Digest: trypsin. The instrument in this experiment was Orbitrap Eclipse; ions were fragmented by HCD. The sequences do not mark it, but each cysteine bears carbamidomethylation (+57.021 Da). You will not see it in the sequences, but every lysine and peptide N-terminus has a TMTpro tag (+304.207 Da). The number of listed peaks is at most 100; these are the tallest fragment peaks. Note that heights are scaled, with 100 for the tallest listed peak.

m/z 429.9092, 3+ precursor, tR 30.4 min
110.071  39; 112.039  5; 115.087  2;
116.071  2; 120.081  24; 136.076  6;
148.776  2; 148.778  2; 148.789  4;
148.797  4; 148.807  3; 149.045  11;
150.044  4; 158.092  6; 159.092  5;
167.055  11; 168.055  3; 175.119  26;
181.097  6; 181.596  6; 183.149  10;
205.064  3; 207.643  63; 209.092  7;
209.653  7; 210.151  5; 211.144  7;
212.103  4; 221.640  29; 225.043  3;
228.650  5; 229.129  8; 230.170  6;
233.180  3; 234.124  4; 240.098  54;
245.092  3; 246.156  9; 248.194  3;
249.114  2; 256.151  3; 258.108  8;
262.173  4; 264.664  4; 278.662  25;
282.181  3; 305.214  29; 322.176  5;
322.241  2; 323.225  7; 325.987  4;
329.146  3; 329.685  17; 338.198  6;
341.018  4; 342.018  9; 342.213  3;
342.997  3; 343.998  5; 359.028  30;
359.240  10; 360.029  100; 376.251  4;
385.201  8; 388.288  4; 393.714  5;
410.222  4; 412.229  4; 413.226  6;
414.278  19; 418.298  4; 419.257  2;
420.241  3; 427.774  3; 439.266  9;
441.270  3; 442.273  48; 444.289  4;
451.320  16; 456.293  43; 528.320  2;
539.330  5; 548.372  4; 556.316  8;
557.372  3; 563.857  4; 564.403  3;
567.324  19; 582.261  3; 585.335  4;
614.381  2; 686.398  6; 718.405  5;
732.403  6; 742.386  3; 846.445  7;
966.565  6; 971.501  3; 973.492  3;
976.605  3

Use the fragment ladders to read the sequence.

The neutral mass calculated from the precursor m/z 429.9092 and charge 3+ is 1286.706 Da.

Here is the y series, read from the C-terminus and starting from water plus a proton (19.018):
y1 175.119: +156.101 = R
y2 246.156: +71.037 = A
y3 359.240: +113.084 = L/I
y4 456.293: +97.053 = P
y5 585.335: +129.042 = maybe E
y6 732.403: +147.068 = F
y7 846.445: +114.042 = N
The gap from the last y ion to the whole peptide (MH+) is 441.27, which corresponds to H with the terminal +304.21

b ladder (N-terminus first), start = proton (1.007):
b1 442.273: +441.266 = H with the terminal +304.21
b2 556.316: +114.043 = N

These singly charged ions give only part of the sequence: HNF(129.042 Da)PLAR. Any L could be I.

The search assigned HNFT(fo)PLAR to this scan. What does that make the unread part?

129.042 Da is T(fo), whose residues add up to 129.043.
The peptide's calculated mass is 1286.706 Da.

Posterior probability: 0.90
Peak assignments: 442.273 [b1], 456.293 [y4], 110.071 [imm(H)], 221.640 [b1(2+)], 305.214 [intact tag], 175.119 [y1], 278.662 [b2(2+)], 120.081 [imm(F)], 567.324 [y5-H2O], 414.278 [a1], 359.240 [y3], 439.266 [y4-NH3], 246.156 [y2], 556.316 [b2], 229.129 [y2-NH3], 846.445 [y7], 158.092 [y1-NH3], 732.403 [y6], 228.650 [y4(2+)], 585.335 [y5], 282.181 [internal PLA], 342.213 [y3-NH3], 528.320 [a2]